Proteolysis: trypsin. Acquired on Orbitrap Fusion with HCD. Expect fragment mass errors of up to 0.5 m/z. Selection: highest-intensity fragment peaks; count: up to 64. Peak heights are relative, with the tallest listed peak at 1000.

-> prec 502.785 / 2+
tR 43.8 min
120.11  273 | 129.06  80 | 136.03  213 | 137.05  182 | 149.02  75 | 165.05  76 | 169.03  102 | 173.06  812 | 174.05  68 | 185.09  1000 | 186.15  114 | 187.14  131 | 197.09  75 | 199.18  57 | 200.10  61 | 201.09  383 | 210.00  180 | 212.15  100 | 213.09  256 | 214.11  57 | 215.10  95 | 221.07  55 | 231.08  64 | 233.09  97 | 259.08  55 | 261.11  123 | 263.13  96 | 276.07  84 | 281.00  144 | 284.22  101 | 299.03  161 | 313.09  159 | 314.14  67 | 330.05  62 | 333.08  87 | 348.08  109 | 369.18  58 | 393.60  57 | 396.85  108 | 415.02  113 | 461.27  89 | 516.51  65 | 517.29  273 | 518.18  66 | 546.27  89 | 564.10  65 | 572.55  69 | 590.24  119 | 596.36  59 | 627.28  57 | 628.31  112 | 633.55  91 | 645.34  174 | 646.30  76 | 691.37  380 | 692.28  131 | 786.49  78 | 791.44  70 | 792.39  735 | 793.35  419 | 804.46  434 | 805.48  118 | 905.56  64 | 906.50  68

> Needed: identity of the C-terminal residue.
Lysine, K.

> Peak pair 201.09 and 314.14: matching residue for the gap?
For a gap of 113.05, the match is leucine or isoleucine (L/I), with residue mass 113.08.

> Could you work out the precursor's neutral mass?
Subtract 1.00728 from the m/z and multiply the result by 2: 1003.555 Da.

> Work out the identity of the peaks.
129.06 → y1-H2O
173.06 → a2
201.09 → b2
231.08 → y4^2+
261.11 → y2
314.14 → b3
330.05 → y3-H2O
348.08 → y3
461.27 → y4
590.24 → y5
691.37 → y6
692.28 → y6 13C
786.49 → y7-H2O
804.46 → y7
805.48 → y7 13C

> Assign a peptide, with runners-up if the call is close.
SLLTELSNK
Probability correct: 99%

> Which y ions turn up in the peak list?
y2, y3, y4, y5, y6 and y7.